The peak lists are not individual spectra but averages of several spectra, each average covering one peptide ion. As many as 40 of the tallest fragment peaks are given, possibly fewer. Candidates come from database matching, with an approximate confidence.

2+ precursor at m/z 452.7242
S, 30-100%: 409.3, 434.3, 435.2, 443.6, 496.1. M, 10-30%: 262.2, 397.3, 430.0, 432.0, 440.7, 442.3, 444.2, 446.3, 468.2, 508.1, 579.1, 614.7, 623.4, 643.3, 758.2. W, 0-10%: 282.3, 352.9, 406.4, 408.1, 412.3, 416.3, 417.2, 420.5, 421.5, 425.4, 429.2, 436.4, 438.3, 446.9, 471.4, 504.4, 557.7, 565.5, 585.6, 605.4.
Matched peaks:
ion	m/z
y3	409.3
b5	496.1
p-H2O²⁺	443.6
b6	643.3
b4 or y7²⁺	397.3
y5	623.4
b7	758.2
y4	508.1
y2	262.2
y5-H2O	605.4
b3	282.3
Best candidate: Q[-17.0265]GIDVFDK
How sure: 95%
Modified residues: cyclisation to pyroglutamate on Q1
Calculated monoisotopic mass: 903.4338 Da
Protein's organism: Schizosaccharomyces pombe
Residues the ladder does not order: Q1-I3

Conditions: Biological source: Schizosaccharomyces pombe. The method of fragmentation was CID. The fragment scans are low resolution (about ±0.5 m/z).